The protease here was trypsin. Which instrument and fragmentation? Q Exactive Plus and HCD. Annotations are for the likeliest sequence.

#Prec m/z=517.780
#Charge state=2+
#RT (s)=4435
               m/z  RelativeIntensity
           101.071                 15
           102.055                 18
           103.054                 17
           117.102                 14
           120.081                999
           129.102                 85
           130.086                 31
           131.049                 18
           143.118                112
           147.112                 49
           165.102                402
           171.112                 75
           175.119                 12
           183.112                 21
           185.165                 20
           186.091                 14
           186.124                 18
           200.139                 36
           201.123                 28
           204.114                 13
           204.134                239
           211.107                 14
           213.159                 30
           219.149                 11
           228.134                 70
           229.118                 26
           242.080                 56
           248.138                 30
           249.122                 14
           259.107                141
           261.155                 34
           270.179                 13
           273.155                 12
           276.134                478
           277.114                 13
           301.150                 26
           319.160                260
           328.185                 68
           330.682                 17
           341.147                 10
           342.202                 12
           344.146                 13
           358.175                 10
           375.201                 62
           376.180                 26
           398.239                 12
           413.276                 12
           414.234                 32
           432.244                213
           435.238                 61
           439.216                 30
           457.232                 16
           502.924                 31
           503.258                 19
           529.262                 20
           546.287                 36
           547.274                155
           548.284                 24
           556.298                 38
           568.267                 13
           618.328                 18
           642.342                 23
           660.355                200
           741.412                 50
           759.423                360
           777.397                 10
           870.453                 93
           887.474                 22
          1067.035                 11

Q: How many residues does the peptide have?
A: Its length is 9 residues.

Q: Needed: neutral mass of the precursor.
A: The calculation (m/z − 1.00728) × 2 returns 1033.545 Da.

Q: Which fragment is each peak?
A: 101.071 Q immonium, 120.081 F immonium, 129.102 y1-18, 130.086 y1-17, 147.112 y1, 185.165 VL-28 internal, 186.124 y2-18, 200.139 QV-28 internal, 201.123 LD-28 internal, 204.134 y2, 213.159 VL internal, 228.134 QV internal, 229.118 LD internal, 248.138 a2, 259.107 b2-17, 276.134 b2, 301.150 y3-18, 319.160 y3, 328.185 VLD internal, 330.682 y6^2+, 342.202 LDL internal, 344.146 DLN[Deamidated] internal, 358.175 b3-17, 375.201 b3, 414.234 y4-18, 432.244 y4, 435.238 y8-18^2+, 457.232 LDLN[Deamidated] internal, 529.262 y5-18, 547.274 y5, 642.342 y6-18, 660.355 y6, 741.412 y7-18, 759.423 y7, 887.474 y8

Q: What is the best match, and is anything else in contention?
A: FQVLDLN[Deamidated]GK (confidence 99%)

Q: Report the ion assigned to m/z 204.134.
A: m/z 204.134 is assigned as y2, that is, the last 2 residues (GK), charge 1+.